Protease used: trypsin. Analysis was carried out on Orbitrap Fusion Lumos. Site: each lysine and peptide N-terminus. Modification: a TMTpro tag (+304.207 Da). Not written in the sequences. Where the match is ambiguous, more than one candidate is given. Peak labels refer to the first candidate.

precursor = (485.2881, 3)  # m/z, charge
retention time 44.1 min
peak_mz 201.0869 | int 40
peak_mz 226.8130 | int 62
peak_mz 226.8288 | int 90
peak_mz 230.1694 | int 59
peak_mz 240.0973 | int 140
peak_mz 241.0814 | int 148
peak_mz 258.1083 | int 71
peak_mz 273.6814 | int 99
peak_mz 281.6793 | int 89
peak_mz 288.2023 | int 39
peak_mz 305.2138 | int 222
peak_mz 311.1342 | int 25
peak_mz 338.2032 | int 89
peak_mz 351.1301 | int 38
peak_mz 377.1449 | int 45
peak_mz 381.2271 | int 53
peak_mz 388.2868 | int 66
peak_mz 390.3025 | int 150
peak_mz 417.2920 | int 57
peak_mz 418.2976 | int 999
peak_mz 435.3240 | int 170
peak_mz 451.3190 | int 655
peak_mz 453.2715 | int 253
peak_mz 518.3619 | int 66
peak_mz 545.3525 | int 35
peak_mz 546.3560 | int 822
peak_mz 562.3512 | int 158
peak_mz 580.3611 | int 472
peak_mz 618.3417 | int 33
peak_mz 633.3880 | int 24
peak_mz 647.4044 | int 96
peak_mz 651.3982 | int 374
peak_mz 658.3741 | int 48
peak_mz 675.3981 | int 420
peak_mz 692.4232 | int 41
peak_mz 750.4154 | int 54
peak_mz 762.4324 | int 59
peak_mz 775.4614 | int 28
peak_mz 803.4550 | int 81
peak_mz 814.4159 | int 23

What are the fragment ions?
{"y(1)+ +K": 451.3190, "y(2)+ +E": 580.3611, "y(3)+ +A": 651.3982, "b(1)+ +L": 418.2976, "b(2)+ +Q": 546.3560, "b(3)+ +E": 675.3981, "b(4)+ +Q": 803.4550, "y(2)-H2O+": 562.3512, "y(2)-H2O++": 281.6793, "y(3)-H2O+": 633.3880, "y(4)-NH3+": 762.4324, "y(4)-H2O++": 381.2271, "b(3)-NH3+": 658.3741, "a(1)+": 390.3025, "a(2)+": 518.3619, "a(3)+": 647.4044, "a(4)+": 775.4614, "internal AE": 201.0869, "internal QE-H2O": 240.0973, "internal QE": 258.1083, "whole tag": 305.2138}

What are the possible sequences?
LQEQAEK, almost certain

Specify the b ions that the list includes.
b1, b2, b3 and b4.

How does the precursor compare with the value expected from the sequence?
Expected m/z 485.2884; deviation -0.6 ppm.